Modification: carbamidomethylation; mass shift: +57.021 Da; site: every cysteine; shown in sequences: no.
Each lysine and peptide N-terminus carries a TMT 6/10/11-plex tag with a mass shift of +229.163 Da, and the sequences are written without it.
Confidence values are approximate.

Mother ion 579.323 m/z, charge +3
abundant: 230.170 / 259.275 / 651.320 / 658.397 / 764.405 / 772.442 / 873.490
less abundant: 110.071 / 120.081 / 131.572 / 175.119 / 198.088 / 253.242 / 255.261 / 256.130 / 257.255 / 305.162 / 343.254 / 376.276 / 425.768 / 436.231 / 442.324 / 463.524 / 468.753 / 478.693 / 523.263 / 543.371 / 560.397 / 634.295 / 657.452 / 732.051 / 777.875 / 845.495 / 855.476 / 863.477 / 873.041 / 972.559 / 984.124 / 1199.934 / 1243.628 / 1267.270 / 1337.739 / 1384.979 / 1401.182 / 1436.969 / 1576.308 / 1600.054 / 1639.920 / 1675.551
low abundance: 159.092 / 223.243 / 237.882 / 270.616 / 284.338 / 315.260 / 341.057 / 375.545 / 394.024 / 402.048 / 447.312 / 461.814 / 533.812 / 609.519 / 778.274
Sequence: LVTDNTVLQSGGFR
How sure: 50%
Other candidates: LVTDNTVIQSGGFR [50%]
Mass alone cannot separate the I and L versions.
Precursor neutral mass: 1734.947 Da
What each peak is (top candidate):
mz,ion
120.081,imm. F
175.119,y1
230.170,intact tag
305.162,y2-NH3
315.260,a1
343.254,b1
436.231,y4
442.324,b2
523.263,y5
543.371,b3
634.295,y6-NH3
651.320,y6
658.397,b4
764.405,y7
772.442,b5
845.495,a6
855.476,b6-H2O
863.477,y8
873.490,b6
972.559,b7

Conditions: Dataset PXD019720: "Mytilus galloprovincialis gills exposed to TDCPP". The sample was prepared from Mytilus galloprovincialis. Sample details: run type: fraction series; material: gills; mixed conditions: control, solvent control (acetone) and TDCPP 10 µg/L at 7 and 28 days; extract: high pH reversed-phase peptide fraction; fraction: fraction 5. Digest: trypsin. Tandem mass spectra were obtained on LTQ Orbitrap Elite.